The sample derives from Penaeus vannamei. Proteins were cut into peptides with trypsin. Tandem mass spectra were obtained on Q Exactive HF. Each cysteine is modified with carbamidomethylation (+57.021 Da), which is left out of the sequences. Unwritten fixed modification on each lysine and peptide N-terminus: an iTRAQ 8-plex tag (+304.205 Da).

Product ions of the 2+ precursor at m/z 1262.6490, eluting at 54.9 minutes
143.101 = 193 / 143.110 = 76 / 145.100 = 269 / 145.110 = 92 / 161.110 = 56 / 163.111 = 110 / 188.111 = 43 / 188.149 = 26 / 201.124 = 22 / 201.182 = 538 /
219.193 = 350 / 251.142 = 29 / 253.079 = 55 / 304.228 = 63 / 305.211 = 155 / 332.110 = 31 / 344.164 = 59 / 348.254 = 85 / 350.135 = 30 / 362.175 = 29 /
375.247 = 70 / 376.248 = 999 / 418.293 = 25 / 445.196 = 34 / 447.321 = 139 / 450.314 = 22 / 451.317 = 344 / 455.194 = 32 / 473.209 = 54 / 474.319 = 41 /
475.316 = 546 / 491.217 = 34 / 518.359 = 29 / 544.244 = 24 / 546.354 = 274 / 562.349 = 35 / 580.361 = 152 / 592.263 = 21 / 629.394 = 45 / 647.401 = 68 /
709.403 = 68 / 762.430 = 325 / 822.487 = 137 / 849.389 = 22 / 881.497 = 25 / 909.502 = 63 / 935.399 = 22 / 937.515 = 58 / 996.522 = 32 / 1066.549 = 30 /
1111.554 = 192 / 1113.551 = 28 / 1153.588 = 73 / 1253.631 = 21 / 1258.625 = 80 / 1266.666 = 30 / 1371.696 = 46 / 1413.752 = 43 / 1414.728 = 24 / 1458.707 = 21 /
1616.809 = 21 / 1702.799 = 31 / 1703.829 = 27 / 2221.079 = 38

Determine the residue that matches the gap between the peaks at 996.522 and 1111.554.
The spacing comes out at 115.032. That corresponds to aspartate (D), residue mass 115.027.

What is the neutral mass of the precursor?
Using (m/z − 1.00728) × 2, the mass is 2523.283 Da.

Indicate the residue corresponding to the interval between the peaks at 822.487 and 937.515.
Difference 115.028, in line with aspartate (D) (residue mass 115.027).

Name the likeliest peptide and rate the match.
AVATDFSDFLSEDLEEK
Confidence: confident

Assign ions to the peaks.
451.317,y1
580.361,y2
709.403,y3
822.487,y4
937.515,y5
1066.549,y6
1153.588,y7
1266.666,y8
1413.752,y9
376.248,b1
475.316,b2
546.354,b3
647.401,b4
762.430,b5
909.502,b6
996.522,b7
1111.554,b8
1258.625,b9
1371.696,b10
1702.799,b13
562.349,y2-18
629.394,b4-18
348.254,a1
447.321,a2
518.359,a3
881.497,a6
1253.631,p-18^2
201.124,internal-LS
332.110,internal-SED
350.135,internal-DFS
305.211,cleaved tag

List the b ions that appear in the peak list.
b1, b2, b3, b4, b5, b6, b7, b8, b9, b10 and b13.